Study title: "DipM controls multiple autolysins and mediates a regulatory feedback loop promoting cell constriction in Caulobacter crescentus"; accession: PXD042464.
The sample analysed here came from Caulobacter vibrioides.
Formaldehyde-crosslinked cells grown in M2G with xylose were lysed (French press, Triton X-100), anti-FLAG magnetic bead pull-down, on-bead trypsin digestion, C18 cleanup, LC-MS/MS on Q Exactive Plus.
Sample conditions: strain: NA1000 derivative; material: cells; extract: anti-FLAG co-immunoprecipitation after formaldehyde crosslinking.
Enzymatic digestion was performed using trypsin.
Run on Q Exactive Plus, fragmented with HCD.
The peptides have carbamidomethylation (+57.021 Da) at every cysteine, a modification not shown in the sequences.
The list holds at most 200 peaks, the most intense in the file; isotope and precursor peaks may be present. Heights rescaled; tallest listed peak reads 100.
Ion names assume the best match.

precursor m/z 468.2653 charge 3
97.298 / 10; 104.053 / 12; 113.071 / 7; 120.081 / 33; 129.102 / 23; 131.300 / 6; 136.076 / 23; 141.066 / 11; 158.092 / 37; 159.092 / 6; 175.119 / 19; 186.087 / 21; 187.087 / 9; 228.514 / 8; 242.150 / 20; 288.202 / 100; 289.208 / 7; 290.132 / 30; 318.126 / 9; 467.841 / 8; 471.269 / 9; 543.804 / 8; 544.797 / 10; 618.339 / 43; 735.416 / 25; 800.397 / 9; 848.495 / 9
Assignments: 175.119 y1, 288.202 y2, 735.416 y6, 848.495 y7, 186.087 b2, 543.804 y9-H2O^2+, 158.092 a2, 242.150 int(LQ), 120.081 imm(F), 289.208 y2 iso1
Candidate peptides:
#1 NALQQIGFKDIR 0.90
Molecular formula: C62H103N19O18
Bond coverage: 5 of 11
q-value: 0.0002
Source protein: Chemotaxis receiver domain protein cheYII (CCNA_00446, A0A0H3C4P3)
Position in protein: 24-35
Protein's organism: Caulobacter vibrioides
Order not fixed by the main ion series: N1-A2, L3-Q5, G7-D10